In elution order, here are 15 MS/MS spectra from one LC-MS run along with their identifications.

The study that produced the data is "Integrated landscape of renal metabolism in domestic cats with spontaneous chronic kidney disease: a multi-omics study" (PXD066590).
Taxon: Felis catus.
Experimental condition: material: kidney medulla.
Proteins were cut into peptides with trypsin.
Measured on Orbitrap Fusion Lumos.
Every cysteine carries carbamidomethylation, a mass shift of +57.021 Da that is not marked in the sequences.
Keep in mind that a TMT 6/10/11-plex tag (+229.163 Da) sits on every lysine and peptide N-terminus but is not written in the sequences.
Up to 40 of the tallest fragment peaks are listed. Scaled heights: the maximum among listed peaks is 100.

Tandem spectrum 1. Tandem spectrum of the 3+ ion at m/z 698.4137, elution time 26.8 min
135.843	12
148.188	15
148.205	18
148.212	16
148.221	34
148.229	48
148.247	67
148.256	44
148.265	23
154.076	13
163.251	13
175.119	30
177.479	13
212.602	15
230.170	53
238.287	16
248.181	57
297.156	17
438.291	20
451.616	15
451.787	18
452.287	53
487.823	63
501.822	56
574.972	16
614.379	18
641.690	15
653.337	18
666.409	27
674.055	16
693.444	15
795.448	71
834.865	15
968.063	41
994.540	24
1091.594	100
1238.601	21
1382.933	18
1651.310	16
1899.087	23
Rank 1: KNTTVPGAAPAAGVAPGR - strong, 90%
Annotation: 175.119 y1 +R, 795.448 y9, 994.540 y12 +GAA, 1091.594 y13 +P, 452.287 b4++, 501.822 b5++ +V, 614.379 b8++ +PGA, 297.156 int. PGAA, 230.170 whole tag

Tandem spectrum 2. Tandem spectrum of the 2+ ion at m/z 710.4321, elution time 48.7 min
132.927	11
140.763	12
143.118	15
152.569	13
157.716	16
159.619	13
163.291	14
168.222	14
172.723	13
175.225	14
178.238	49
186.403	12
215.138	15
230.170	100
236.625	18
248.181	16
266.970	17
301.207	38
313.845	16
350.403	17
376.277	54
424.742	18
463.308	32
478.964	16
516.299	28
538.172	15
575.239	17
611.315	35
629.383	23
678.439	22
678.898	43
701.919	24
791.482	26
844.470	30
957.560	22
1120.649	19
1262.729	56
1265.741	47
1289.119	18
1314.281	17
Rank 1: ANTLSQLSK - very strong, 99%
Annotation: 376.277 y1 +K, 463.308 y2 +S, 791.482 y5 +SQL, 301.207 b1 +A, 516.299 b3 +NT, 629.383 b4 +L, 844.470 b6 +SQ, 957.560 b7 +L, 701.919 precursor-NH3++, 230.170 whole tag

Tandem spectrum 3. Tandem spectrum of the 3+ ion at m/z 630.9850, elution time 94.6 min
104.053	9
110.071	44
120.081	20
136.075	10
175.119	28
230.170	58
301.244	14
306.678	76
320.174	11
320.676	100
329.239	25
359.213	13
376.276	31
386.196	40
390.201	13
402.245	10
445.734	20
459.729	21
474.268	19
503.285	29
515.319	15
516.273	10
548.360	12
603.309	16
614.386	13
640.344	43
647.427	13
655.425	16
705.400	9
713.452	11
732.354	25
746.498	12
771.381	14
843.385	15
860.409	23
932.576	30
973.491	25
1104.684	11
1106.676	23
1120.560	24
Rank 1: CLHMFLQEEAIDR - very strong, 99%
Annotation: 175.119 y1 +R, 474.268 y4 +AID, 603.309 y5 +E, 732.354 y6 +E, 860.409 y7 +Q, 973.491 y8 +L, 1120.560 y9 +F, 390.201 b1 +C, 503.285 b2 +L, 640.344 b3 +H, 320.676 b3++, 771.381 b4 +M, 386.196 b4++, 459.729 b5++ +F, 516.273 b6++ +L, 843.385 y7-NH3, 104.053 immonium M, 110.071 immonium H, 120.081 immonium F, 230.170 whole tag

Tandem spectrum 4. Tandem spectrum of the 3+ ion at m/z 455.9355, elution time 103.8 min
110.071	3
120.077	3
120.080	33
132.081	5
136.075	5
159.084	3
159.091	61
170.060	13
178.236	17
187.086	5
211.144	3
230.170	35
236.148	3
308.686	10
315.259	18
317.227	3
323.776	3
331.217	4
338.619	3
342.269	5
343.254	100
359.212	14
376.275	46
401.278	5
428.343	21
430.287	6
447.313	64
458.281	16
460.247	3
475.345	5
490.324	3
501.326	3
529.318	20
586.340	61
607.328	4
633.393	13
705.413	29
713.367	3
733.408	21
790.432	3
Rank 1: EVAGFWAK - very strong, 99%
Annotation: 376.275 y1 +K, 447.313 y2 +A, 633.393 y3 +W, 359.212 b1 +E, 458.281 b2 +V, 529.318 b3 +A, 586.340 b4 +G, 733.408 b5 +F, 308.686 y3-NH3++, 331.217 a1, 430.287 a2, 501.326 a3, 705.413 a5, 120.080 immonium F, 159.091 immonium W, 230.170 whole tag

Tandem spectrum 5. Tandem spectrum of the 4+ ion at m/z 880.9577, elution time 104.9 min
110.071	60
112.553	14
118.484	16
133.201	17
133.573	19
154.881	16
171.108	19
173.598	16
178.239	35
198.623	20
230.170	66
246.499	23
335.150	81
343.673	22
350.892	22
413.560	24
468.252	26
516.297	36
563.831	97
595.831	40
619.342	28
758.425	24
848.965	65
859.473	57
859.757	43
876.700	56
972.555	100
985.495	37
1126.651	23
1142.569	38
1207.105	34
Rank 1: NTALETLHQNSITQVSIYEVDKQDCR - strong, 90%
Annotation: 335.150 y2 +CR, 468.252 y5++ +KQD, 985.495 y14++, 1142.569 y17++ +NSI, 516.297 b3 +NTA, 758.425 b5 +LE, 859.473 b6 +T, 972.555 b7 +L, 619.342 b9++ +HQ, 876.700 precursor-NH3++++, 110.071 immonium H, 230.170 whole tag

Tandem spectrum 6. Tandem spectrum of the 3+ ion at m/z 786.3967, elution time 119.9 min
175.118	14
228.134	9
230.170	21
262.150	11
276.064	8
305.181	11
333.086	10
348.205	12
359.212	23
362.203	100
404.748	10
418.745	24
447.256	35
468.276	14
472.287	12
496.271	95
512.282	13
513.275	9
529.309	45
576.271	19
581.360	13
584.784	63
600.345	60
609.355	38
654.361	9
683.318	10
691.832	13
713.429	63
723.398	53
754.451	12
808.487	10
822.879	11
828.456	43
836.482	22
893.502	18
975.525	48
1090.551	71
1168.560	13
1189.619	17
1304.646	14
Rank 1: EHINLGCDVDFDIAGPSIR - very strong, 99%
Annotation: 175.118 y1 +R, 472.287 y4 +PSI, 529.309 y5 +G, 600.345 y6 +A, 713.429 y7 +I, 828.456 y8 +D, 975.525 y9 +F, 1090.551 y10 +D, 1189.619 y11 +V, 1304.646 y12 +D, 359.212 b1 +E, 496.271 b2 +H, 609.355 b3 +I, 305.181 b3++, 723.398 b4 +N, 362.203 b4++, 836.482 b5 +L, 418.745 b5++, 893.502 b6 +G, 447.256 b6++, 1168.560 b8 +CD, 584.784 b8++, 691.832 b10++ +VD, 822.879 b12++ +FD, 228.134 y4-NH3++, 512.282 y5-NH3, 576.271 b8-NH3++, 683.318 b10-NH3++, 468.276 a2, 581.360 a3, 808.487 a5, 276.064 int. CD, 333.086 int. GCD, 230.170 whole tag

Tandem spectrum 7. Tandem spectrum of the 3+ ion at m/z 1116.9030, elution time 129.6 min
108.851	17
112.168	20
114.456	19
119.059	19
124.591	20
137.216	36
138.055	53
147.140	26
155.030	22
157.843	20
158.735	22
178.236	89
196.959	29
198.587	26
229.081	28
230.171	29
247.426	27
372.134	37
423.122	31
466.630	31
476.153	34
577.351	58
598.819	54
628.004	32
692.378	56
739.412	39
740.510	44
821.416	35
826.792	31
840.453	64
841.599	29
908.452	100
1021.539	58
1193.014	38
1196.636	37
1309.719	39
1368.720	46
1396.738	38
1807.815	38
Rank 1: IMHQTVQELSPNCNVSFLLSEDGSGK - strong, 90%
Annotation: 577.351 y4, 692.378 y5 +D, 821.416 y6 +E, 908.452 y7 +S, 1021.539 y8 +L, 1368.720 y11 +SFL, 739.412 b4, 840.453 b5 +T, 1196.636 b8 +VQE, 598.819 b8++, 1309.719 b9 +L, 1396.738 b10 +S, 372.134 int. PNC, 230.171 whole tag

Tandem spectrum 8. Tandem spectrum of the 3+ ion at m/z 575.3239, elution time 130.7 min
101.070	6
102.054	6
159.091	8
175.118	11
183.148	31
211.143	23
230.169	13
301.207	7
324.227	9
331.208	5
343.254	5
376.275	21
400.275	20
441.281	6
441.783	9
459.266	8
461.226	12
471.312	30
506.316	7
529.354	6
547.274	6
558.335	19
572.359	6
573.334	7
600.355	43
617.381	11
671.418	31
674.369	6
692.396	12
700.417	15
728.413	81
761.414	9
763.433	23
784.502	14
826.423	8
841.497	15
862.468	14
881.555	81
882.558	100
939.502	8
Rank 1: LYWAVTSTGVIER - strong, 90%
Annotation: 175.118 y1 +R, 573.334 y5, 761.414 y7 +ST, 862.468 y8 +T, 343.254 b1 +L, 506.316 b2 +Y, 692.396 b3 +W, 763.433 b4 +A, 102.054 immonium E, 159.091 immonium W, 230.169 whole tag
Looks chimeric with: AVAEQIPLLVQGVR, charge 3, m/z 574.69; its peaks: 331.208 y3, 400.275 b2, 459.266 y4, 471.312 b3, 558.335 y5, 600.355 b4, 671.418 y6, 728.413 b5, 784.502 y7, 841.497 b6, 881.555 y8

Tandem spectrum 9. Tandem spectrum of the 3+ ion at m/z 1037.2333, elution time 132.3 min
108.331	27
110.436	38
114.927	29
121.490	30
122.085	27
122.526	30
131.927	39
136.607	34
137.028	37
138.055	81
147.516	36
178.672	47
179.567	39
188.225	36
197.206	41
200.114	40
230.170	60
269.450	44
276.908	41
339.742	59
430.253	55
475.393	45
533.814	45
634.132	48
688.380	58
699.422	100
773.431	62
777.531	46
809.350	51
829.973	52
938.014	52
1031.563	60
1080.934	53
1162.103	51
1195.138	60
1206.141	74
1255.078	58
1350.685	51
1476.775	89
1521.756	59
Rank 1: EAVAVPNRPPDAVLTDVTSLNQAALYR - strong, 90%
Annotation: 1350.685 y12, 1206.141 y22++, 430.253 b2 +EA, 699.422 b5 +VAV, 533.814 b8++ +PNR, 688.380 b11++ +PPD, 773.431 b13++ +AV, 829.973 b14++ +L, 938.014 b16++ +TD, 1195.138 b21++, 1031.563 precursor-NH3+++, 230.170 whole tag

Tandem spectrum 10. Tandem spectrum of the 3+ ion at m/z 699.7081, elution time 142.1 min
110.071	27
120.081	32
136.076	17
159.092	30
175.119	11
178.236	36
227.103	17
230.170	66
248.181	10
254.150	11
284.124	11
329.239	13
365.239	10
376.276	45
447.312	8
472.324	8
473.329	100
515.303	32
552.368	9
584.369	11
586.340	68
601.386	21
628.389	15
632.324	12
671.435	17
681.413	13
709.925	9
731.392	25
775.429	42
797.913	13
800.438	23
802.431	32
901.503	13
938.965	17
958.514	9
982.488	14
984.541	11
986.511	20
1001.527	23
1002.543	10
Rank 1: TDWVAVTLYACDPK - very strong, 99%
Annotation: 376.276 y1 +K, 473.329 y2 +P, 982.488 y6, 632.324 b3 +TDW, 731.392 b4 +V, 802.431 b5 +A, 901.503 b6 +V, 1002.543 b7 +T, 984.541 b7-H2O, 136.076 immonium Y, 159.092 immonium W, 230.170 whole tag

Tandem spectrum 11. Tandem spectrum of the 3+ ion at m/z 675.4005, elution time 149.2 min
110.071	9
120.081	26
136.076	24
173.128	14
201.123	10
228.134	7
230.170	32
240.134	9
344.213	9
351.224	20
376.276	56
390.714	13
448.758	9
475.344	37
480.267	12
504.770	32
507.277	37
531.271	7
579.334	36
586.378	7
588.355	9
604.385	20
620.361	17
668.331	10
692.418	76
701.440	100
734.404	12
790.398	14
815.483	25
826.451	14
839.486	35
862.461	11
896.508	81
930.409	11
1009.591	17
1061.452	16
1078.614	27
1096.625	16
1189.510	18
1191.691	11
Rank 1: YSVIFGISLNPEVK - very strong, 99%
Annotation: 376.276 y1 +K, 475.344 y2 +V, 604.385 y3 +E, 701.440 y4 +P, 351.224 y4++, 815.483 y5 +N, 480.267 b2 +YS, 579.334 b3 +V, 692.418 b4 +I, 839.486 b5 +F, 896.508 b6 +G, 1009.591 b7 +I, 1096.625 b8 +S, 586.378 y3-H2O, 1078.614 b8-H2O, 1191.691 b9-H2O, 173.128 int. IS-CO, 201.123 int. IS, 228.134 int. LN, 120.081 immonium F, 136.076 immonium Y, 230.170 whole tag

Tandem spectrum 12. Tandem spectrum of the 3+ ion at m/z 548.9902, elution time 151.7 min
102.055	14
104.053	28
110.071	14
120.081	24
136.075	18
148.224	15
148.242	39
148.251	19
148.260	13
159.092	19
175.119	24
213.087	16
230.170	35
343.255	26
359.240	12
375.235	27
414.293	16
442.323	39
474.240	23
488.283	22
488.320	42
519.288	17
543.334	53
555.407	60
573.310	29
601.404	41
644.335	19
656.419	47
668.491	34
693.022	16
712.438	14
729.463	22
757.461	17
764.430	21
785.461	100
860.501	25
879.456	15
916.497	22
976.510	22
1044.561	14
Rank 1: IAELEMQLLLSR - very strong, 99%
Annotation: 175.119 y1 +R, 375.235 y3 +LS, 488.320 y4 +L, 601.404 y5 +L, 729.463 y6 +Q, 860.501 y7 +M, 343.255 b1 +I, 414.293 b2 +A, 543.334 b3 +E, 656.419 b4 +L, 785.461 b5 +E, 916.497 b6 +M, 1044.561 b7 +Q, 712.438 y6-NH3, 757.461 a5, 102.055 immonium E, 104.053 immonium M, 230.170 whole tag

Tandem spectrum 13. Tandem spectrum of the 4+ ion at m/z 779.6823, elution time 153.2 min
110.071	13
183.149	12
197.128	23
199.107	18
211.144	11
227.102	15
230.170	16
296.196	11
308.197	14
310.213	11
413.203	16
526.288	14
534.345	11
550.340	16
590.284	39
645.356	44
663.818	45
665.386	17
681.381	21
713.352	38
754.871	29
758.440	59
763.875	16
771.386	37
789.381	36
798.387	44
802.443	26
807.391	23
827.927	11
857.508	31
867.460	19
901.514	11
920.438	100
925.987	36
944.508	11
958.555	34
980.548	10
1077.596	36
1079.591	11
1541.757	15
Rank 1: AGWTIVTPPIPVIPDDHPLWMSSK - very strong, 99%
Annotation: 550.340 y3 +SSK, 681.381 y4 +M, 867.460 y5 +W, 980.548 y6 +L, 1077.596 y7 +P, 1541.757 y11, 771.386 y11++, 827.927 y12++ +I, 925.987 y14++ +PV, 1079.591 y17++ +PPI, 645.356 b4, 758.440 b5 +I, 857.508 b6 +V, 958.555 b7 +T, 183.149 int. PI-CO, 197.128 int. PV, 199.107 int. TP, 211.144 int. PI, 308.197 int. PPI, 310.213 int. IPV, 110.071 immonium H, 230.170 whole tag

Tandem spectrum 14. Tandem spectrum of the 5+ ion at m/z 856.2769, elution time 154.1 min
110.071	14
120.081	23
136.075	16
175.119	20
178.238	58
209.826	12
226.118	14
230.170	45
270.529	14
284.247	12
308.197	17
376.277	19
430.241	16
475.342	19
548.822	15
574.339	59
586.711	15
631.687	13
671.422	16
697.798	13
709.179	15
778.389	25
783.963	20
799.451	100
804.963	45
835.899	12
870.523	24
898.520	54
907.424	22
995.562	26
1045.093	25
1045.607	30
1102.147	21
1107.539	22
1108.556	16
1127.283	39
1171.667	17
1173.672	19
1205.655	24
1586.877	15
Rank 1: TTAAPAGVPPLPQDLEFTKLPNGLVIASLENYAPASR - strong, 90%
Annotation: 175.119 y1 +R, 430.241 y4 +PAS, 778.389 y7 +NYA, 907.424 y8 +E, 1107.539 y10 +SL, 1127.283 y29+++, 574.339 b4, 799.451 b7 +PAG, 898.520 b8 +V, 995.562 b9 +P, 870.523 a8, 226.118 int. PQ, 308.197 int. PPL, 120.081 immonium F, 136.075 immonium Y, 230.170 whole tag

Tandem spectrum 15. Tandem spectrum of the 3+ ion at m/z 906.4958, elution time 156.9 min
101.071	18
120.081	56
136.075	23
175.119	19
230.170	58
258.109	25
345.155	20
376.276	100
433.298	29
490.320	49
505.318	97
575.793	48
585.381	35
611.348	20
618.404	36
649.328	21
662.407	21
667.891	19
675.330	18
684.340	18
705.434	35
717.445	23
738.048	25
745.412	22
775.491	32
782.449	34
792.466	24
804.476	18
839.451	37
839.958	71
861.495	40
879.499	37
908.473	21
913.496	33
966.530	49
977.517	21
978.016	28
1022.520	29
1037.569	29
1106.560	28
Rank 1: ELICYNQFSLFLVGSGGIGGK - very strong, 99%
Annotation: 376.276 y1 +K, 433.298 y2 +G, 490.320 y3 +G, 717.445 y6 +GGI, 804.476 y7 +S, 861.495 y8 +G, 585.381 b3 +ELI, 745.412 b4 +C, 908.473 b5 +Y, 1022.520 b6 +N, 101.071 immonium Q, 120.081 immonium F, 136.075 immonium Y, 230.170 whole tag